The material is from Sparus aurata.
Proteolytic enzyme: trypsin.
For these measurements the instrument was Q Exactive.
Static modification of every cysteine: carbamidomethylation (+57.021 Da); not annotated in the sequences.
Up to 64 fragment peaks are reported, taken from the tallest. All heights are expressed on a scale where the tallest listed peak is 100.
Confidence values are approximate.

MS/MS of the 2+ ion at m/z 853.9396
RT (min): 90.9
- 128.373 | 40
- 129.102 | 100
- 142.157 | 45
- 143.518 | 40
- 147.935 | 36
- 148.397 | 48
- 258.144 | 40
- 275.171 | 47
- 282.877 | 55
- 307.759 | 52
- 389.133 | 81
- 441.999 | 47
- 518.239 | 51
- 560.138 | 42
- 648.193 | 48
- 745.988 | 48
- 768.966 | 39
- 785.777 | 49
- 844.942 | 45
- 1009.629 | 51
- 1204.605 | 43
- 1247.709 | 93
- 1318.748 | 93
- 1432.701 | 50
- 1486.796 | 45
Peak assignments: 129.102 y1-18, 258.144 y2-17, 275.171 y2, 389.133 b3, 844.942 parent-18(2+), 1247.709 y10, 1318.748 y11, 1432.701 b12
Matches:
  CPMAGYQIRELLQK (prob. 0.60)
  something unlisted (prob. 0.40)